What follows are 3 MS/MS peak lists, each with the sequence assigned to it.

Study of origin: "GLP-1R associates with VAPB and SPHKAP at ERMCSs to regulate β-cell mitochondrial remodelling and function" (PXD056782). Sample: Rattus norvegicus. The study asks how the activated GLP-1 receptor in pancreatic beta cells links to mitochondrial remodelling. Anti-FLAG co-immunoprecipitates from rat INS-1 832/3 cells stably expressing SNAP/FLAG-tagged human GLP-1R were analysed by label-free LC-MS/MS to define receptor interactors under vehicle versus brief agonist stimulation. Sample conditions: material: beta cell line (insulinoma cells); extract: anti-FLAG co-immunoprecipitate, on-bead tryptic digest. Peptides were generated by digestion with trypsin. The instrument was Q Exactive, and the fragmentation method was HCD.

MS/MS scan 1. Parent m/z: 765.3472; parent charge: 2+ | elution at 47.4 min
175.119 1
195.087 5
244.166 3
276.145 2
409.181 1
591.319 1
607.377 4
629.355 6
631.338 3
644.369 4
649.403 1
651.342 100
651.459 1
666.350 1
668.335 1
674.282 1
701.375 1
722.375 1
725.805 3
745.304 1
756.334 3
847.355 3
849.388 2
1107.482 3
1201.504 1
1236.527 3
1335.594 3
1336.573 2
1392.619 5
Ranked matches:
1. HGVEEEEEYVGPR (high, 99%)
Protein's organism: Rattus norvegicus
Residues the ladder does not order: Y9-V10, G11-P12
Fragment annotation:
175.12 y1
195.09 b2
276.15 b3-H2O
591.32 y5
756.33 parent-H2O^2
849.39 y7
1107.48 y9
1201.50 b10
1236.53 y10
1335.59 y11
1392.62 y12

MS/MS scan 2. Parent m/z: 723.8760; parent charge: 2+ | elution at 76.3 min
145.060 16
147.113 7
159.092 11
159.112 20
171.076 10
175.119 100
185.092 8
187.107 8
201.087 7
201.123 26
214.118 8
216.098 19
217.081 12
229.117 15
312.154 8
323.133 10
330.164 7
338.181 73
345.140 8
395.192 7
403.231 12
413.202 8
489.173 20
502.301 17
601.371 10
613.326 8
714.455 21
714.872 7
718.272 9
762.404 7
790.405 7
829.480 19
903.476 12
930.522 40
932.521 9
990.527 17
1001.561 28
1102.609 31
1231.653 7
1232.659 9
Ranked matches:
1. SGAETATDLVVLDR (high, 99%)
Protein's organism: Rattus norvegicus
Residues the ladder does not order: S1-G2, L12-D13
Fragment annotation:
145.06 b2
175.12 y1
201.09 int AE
201.12 int DL-CO
216.10 b3
217.08 int TD
229.12 int DL
312.15 int TDL-H2O
330.16 int TDL
345.14 b4
403.23 y3
502.30 y4
601.37 y5
714.46 y6
714.87 parent-H2O^2
829.48 y7
930.52 y8
1001.56 y9
1102.61 y10
1231.65 y11
1232.66 y11 13C

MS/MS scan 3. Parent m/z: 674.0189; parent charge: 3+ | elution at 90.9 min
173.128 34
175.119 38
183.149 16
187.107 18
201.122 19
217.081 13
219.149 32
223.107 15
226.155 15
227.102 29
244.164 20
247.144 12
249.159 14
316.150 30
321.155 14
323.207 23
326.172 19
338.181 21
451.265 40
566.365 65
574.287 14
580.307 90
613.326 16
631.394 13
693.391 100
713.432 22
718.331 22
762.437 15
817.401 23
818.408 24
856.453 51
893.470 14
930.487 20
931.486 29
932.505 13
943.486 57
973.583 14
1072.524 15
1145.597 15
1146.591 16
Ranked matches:
1. FVKPIFTDESYLELYR (high, 99%)
Protein's organism: Rattus norvegicus
Residues the ladder does not order: F1-V2, K3-D8
Fragment annotation:
175.12 y1
217.08 int TD
219.15 a2
226.16 int KP
247.14 b2
321.16 y2-NH3
338.18 y2
451.27 y3
574.29 b10-NH3^2
580.31 y4
693.39 y5
856.45 y6
931.49 b8-NH3
943.49 y7
1072.52 y8